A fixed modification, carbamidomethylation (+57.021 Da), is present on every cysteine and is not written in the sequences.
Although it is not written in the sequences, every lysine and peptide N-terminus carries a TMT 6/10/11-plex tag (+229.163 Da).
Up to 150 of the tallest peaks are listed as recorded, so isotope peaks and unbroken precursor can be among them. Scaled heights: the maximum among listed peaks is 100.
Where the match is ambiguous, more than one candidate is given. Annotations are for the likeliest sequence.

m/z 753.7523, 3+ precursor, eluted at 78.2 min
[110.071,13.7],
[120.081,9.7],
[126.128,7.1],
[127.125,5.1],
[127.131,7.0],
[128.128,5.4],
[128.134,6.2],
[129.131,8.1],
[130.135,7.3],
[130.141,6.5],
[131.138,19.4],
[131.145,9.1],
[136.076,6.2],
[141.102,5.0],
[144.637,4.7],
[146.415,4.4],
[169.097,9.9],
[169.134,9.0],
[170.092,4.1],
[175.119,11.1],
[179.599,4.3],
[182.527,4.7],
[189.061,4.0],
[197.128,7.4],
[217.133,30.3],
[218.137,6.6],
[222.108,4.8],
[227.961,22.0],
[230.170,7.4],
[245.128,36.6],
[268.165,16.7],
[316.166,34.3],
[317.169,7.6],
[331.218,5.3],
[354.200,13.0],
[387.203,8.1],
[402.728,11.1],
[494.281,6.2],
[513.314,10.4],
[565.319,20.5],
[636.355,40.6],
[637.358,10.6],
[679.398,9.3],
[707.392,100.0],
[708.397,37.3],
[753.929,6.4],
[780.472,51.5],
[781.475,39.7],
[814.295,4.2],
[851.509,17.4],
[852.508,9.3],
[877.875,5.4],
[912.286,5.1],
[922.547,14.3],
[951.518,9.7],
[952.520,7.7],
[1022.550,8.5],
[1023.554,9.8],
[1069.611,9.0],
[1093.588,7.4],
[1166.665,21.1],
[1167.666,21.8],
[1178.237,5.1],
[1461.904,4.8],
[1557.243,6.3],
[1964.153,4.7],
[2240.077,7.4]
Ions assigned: 707.392: b5, 780.472: y8, 636.355: b4, 781.475: y8 13C, 708.397: b5 13C, 245.128: int. PF, 316.166: int. APF, 217.133: int. PF-CO, 1167.666: y12 13C, 1166.665: y12, 565.319: b3, 131.138: tag reporter, 851.509: y9, 268.165: int. APV, 922.547: y10, 175.119: y1, 637.358: b4 13C, 513.314: y5, 169.097: int. AP, 1023.554: b8 13C, 120.081: imm. F, 951.518: b7, 852.508: y9 13C, 679.398: a5, 131.145: tag reporter, 169.134: int. PV-CO, 1069.611: y11, 1022.550: b8, 129.131: tag reporter, 387.203: int. AAPF, 952.520: b7 13C, 317.169: int. APF 13C, 197.128: int. PV, 1093.588: b9, 230.170: cleaved tag, 130.135: tag reporter, 126.128: tag reporter, 127.131: tag reporter, 218.137: int. PF-CO 13C, 130.141: tag reporter, 128.134: tag reporter, 136.076: imm. Y, 494.281: b2, 128.128: tag reporter, 331.218: b1, 127.125: tag reporter, 141.102: int. AP-CO
Candidates: {"TYAAAPFAAPFAAPVAPVAAR": 0.99}
PTMs: only the fixed ones | Molecular formula: C105[13C]4H164N25[15N]O26 | Calculated mass: 2258.2415 Da | Mass error: -2.8 ppm | Matched intensity: 84% | Source protein: Cuticular protein 64Ad (Cpr64Ad, Q9VZF9) | Protein positions: 79-99 | Protein's organism: Drosophila melanogaster

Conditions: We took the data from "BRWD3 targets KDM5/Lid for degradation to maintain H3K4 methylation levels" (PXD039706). Sample source (organism): Drosophila melanogaster. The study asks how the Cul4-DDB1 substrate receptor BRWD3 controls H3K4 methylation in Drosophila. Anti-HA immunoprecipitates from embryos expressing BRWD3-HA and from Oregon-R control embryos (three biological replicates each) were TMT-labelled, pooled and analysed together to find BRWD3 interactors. Conditions of this sample: material: embryos; time: 18-24 h after egg laying; extract: anti-HA immunoprecipitation; mixed conditions: BRWD3-HA IP and Oregon-R control IP, 3 replicates each. The digestion used trypsin. For these measurements the instrument was Orbitrap Fusion and fragmentation was done by HCD.